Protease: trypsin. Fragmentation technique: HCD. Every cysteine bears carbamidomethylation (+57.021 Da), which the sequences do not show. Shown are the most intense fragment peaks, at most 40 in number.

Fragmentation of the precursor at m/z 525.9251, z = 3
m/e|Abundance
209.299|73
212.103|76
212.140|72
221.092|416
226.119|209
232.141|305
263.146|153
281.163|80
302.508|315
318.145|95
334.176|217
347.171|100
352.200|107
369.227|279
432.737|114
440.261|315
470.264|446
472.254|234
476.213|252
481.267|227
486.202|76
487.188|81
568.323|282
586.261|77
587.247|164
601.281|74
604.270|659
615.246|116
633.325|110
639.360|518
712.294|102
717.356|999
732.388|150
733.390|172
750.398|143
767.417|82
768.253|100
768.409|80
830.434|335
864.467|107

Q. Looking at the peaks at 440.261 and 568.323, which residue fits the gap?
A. Between the peaks lies a gap of 128.062, matching glutamine (Q), for which the residue mass is 128.059.

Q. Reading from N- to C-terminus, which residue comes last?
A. Arginine, symbol R.

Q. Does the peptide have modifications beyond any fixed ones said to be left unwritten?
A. No, nothing to report.

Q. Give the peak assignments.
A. 639.360 y6 | 440.261 y4 | 568.323 y5 | 369.227 y3 | 481.267 y9 2+ | 226.119 b3 | 587.247 a6 | 750.398 y7-NH3 | 615.246 b6 | 432.737 y8 2+ | 352.200 y3-NH3 | 864.467 y8 | 712.294 b7 | 767.417 y7 | 487.188 internal PMEE | 486.202 b5

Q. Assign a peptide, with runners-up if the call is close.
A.
- AGPMEEPPQAQAPPR, probability 0.99